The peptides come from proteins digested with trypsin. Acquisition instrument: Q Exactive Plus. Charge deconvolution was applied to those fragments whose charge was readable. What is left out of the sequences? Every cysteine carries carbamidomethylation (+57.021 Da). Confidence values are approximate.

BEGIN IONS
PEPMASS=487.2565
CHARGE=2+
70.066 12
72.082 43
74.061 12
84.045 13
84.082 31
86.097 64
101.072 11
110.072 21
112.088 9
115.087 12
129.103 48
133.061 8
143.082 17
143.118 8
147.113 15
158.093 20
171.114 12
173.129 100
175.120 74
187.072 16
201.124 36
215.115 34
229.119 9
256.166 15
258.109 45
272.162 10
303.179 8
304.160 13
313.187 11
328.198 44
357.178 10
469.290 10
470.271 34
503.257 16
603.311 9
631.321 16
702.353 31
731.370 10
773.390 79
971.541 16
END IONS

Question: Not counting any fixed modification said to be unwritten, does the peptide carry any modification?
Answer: Modifications to report: none.

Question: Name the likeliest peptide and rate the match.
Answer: SIAAQAEQR
Certainty: confident, 99%

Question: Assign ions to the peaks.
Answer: 84.045 = E-H2O immonium, 86.097 = L/I immonium, 101.072 = Q immonium, 112.088 = R-NH3 immonium, 115.087 = int(AA-CO), 143.082 = int(AA), 158.093 = y1-NH3, 173.129 = a2, 175.120 = y1, 201.124 = b2, 256.166 = int(IAA), 258.109 = int(EQ), 272.162 = b3, 303.179 = y2, 503.257 = y4, 631.321 = y5, 702.353 = y6, 773.390 = y7

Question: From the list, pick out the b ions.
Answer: b2 and b3.

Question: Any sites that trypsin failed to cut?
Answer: Count: 0.

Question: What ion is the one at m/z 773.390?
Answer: That peak, m/z 773.390, is y7: the last 7 residues (AAQAEQR), charge 1+.